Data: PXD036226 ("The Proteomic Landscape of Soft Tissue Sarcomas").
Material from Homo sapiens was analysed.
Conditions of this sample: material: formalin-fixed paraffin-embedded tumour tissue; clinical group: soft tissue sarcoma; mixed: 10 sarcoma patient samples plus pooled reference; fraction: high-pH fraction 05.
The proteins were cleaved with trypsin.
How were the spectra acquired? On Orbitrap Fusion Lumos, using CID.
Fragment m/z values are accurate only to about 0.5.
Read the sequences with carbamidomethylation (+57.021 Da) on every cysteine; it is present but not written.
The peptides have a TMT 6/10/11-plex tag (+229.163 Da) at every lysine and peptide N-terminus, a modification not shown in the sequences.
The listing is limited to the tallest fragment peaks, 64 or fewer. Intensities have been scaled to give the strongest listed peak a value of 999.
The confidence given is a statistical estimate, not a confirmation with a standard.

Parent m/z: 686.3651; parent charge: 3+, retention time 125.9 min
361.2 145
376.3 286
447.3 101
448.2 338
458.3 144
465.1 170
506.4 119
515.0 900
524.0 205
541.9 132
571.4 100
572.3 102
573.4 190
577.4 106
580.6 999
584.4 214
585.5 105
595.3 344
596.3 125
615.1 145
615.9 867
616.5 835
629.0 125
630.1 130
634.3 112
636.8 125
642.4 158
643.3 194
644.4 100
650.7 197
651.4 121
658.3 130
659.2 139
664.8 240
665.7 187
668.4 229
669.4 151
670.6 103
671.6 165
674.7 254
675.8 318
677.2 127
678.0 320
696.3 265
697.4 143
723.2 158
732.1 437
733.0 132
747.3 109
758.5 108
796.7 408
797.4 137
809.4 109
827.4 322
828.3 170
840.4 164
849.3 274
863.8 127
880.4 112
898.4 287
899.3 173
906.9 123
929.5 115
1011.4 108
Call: FAADIISVLAMTM[Oxidation]SGER
P(correct): 0.99
Also possible: none close
Molecular formula: C86[13C]4H150N21[15N]O28S2
Calculated monoisotopic mass: 2056.0536 Da
Precursor mass error: +9.7 ppm
Explained intensity: 47%
Cleavages seen: 7 of 16
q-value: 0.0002
Protein match: 26S proteasome non-ATPase regulatory subunit 2 (PSMD2, Q13200)
Position in protein: 121-137
Taxon: Homo sapiens
Measured neutral mass: 2056.073 Da
Assignments:
361.2 145 y3
376.3 286 unassigned
447.3 101 unassigned
448.2 338 y4 or b2
458.3 144 unassigned
465.1 170 unassigned
506.4 119 y9^2+
515.0 900 b8-H2O^2+
524.0 205 b8^2+
541.9 132 unassigned
571.4 100 unassigned
572.3 102 unassigned
573.4 190 unassigned
577.4 106 unassigned
580.6 999 b9^2+
584.4 214 unassigned
585.5 105 unassigned
595.3 344 y5
596.3 125 y5 M+1
615.1 145 unassigned
615.9 867 b10^2+
616.5 835 unassigned
629.0 125 unassigned
630.1 130 unassigned
634.3 112 b4
636.8 125 unassigned
642.4 158 unassigned
643.3 194 unassigned
644.4 100 unassigned
650.7 197 unassigned
651.4 121 unassigned
658.3 130 unassigned
659.2 139 unassigned
664.8 240 unassigned
665.7 187 unassigned
668.4 229 unassigned
669.4 151 unassigned
670.6 103 unassigned
671.6 165 unassigned
674.7 254 unassigned
675.8 318 unassigned
677.2 127 unassigned
678.0 320 unassigned
696.3 265 y6
697.4 143 y6 M+1
723.2 158 unassigned
732.1 437 b12^2+
733.0 132 unassigned
747.3 109 unassigned
758.5 108 unassigned
796.7 408 b13-H2O^2+ or y15-H2O^2+
797.4 137 unassigned
809.4 109 y7-H2O
827.4 322 y7
828.3 170 y7 M+1
840.4 164 unassigned
849.3 274 unassigned
863.8 127 unassigned
880.4 112 unassigned
898.4 287 y8
899.3 173 y8 M+1
906.9 123 unassigned
929.5 115 b7-H2O
1011.4 108 y9